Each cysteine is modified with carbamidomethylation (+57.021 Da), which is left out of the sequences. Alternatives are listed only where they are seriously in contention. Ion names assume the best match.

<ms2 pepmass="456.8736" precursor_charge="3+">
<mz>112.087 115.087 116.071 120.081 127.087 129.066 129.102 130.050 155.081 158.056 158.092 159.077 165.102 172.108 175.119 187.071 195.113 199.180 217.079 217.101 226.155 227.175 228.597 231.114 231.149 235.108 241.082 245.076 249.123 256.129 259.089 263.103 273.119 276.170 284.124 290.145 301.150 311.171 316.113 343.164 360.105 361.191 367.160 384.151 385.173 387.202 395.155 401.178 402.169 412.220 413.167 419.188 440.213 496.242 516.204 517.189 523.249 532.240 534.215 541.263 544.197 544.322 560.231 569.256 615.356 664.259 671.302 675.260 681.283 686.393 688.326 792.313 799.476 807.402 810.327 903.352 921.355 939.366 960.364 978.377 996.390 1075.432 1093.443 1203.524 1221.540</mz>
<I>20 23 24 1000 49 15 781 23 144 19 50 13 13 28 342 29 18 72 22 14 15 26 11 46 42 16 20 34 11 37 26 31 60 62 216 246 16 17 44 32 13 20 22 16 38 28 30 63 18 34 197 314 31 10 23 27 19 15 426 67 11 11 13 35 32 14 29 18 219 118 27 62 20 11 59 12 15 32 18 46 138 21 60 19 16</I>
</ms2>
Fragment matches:
  120.081 F immonium
  534.215 y4
  175.119 y1
  419.188 y3
  290.145 y2
  681.283 y5
  284.124 internal PGE
  413.167 internal PGEE
  155.081 internal PG
  996.390 y8
  401.178 y3-H2O
  276.170 b2
  792.313 y6-H2O
  273.119 y2-NH3
  1093.443 y9
  810.327 y6
  158.092 y1-NH3
  127.087 internal PG-CO
  978.377 y8-H2O
  316.113 internal GEE
  245.076 internal DE
  412.220 internal KPGE
  939.366 y7
  263.103 internal FD
  187.071 internal GE
  671.302 b6-NH3
  517.189 y4-NH3
  688.326 b6
  516.204 y4-H2O
  217.079 internal DE-CO
  1075.432 y9-H2O
  112.087 R-NH3 immonium
  1203.524 y10-H2O
  675.260 internal PGEEFD
  235.108 internal FD-CO
  1221.540 y10
  921.355 y7-H2O
  226.155 internal KP
  664.259 y5-NH3
  159.077 internal GE-CO
  560.231 internal PGEEF
  360.105 internal DED
Best match: FKPGEEFDEDR
Confidence in the match: 99%
Formula: C60H85N15O22
Precursor mass error: -0.3 ppm
Bonds covered: 10 of 10
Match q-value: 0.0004
Measured neutral mass: 1367.599 Da
Stretches of unproven order: none

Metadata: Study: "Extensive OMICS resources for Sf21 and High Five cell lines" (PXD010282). Organisms in this study: Spodoptera frugiperda and Trichoplusia ni. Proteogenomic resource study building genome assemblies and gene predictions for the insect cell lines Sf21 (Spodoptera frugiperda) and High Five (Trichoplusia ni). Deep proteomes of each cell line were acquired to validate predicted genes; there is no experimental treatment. Recorded for this sample: strain: Sf21; material: cells; extract: tryptic peptides, high pH reversed-phase prefractionated; method: MaxQuant Andromeda peak list, HCD FTMS. The proteins underwent trypsin digestion. Fragment m/z values are singly charged equivalents where a charge could be assigned, and as recorded otherwise.